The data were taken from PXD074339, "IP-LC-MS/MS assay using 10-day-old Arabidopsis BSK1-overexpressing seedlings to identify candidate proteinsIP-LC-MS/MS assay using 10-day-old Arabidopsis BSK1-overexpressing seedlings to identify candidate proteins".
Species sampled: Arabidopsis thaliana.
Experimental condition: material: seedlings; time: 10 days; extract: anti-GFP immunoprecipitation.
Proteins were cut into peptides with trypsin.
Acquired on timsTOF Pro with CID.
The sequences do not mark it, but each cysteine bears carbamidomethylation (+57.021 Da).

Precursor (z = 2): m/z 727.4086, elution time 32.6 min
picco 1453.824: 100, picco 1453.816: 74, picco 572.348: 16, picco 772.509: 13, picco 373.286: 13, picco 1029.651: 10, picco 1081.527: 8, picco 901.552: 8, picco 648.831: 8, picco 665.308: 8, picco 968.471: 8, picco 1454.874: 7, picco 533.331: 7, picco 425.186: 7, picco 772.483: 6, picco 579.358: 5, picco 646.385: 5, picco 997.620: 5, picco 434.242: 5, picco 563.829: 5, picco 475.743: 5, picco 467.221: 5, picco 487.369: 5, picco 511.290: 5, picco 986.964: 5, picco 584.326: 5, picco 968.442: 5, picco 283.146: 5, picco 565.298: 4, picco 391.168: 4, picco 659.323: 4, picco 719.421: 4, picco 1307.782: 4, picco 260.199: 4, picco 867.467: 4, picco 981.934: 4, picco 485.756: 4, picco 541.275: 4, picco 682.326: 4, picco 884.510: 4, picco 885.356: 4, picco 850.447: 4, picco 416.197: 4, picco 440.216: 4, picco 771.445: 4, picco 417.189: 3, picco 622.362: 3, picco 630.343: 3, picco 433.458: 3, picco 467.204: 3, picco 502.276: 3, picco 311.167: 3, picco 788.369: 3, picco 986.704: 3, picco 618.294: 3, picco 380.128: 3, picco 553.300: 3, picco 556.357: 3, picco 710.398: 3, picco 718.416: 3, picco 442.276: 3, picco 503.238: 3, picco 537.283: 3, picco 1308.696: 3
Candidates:
- YFNKEASQIIIK | secure, 99%
Calculated mass: 1452.7977 Da
Error: +3.4 ppm
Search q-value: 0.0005
Measured neutral mass: 1452.803 Da
Order not fixed by the main ion series: Y1-F2, A6-Q8, I11-K12
Fragment matches:
picco 1453.824: 100 = unassigned, picco 1453.816: 74 = p, picco 572.348: 16 = y10++, picco 772.509: 13 = y7, picco 373.286: 13 = y3, picco 1029.651: 10 = y9, picco 1081.527: 8 = b9, picco 901.552: 8 = y8, picco 648.831: 8 = unassigned, picco 665.308: 8 = b5-NH3, picco 968.471: 8 = unassigned, picco 1454.874: 7 = unassigned, picco 533.331: 7 = unassigned, picco 425.186: 7 = b3, picco 772.483: 6 = unassigned, picco 579.358: 5 = unassigned, picco 646.385: 5 = unassigned, picco 997.620: 5 = unassigned, picco 434.242: 5 = unassigned, picco 563.829: 5 = y10-NH3++, picco 475.743: 5 = unassigned, picco 467.221: 5 = unassigned, picco 487.369: 5 = unassigned, picco 511.290: 5 = unassigned, picco 986.964: 5 = unassigned, picco 584.326: 5 = unassigned, picco 968.442: 5 = b8, picco 283.146: 5 = a2, picco 565.298: 4 = unassigned, picco 391.168: 4 = unassigned, picco 659.323: 4 = unassigned, picco 719.421: 4 = unassigned, picco 1307.782: 4 = unassigned, picco 260.199: 4 = y2, picco 867.467: 4 = unassigned, picco 981.934: 4 = unassigned, picco 485.756: 4 = unassigned, picco 541.275: 4 = b9++, picco 682.326: 4 = b5, picco 884.510: 4 = y8-NH3, picco 885.356: 4 = unassigned, picco 850.447: 4 = unassigned, picco 416.197: 4 = unassigned, picco 440.216: 4 = unassigned, picco 771.445: 4 = unassigned, picco 417.189: 3 = unassigned, picco 622.362: 3 = unassigned, picco 630.343: 3 = unassigned, picco 433.458: 3 = unassigned, picco 467.204: 3 = unassigned, picco 502.276: 3 = unassigned, picco 311.167: 3 = unassigned, picco 788.369: 3 = unassigned, picco 986.704: 3 = unassigned, picco 618.294: 3 = unassigned, picco 380.128: 3 = unassigned, picco 553.300: 3 = unassigned, picco 556.357: 3 = unassigned, picco 710.398: 3 = unassigned, picco 718.416: 3 = p-H2O++, picco 442.276: 3 = y8-H2O++, picco 503.238: 3 = unassigned, picco 537.283: 3 = unassigned, picco 1308.696: 3 = unassigned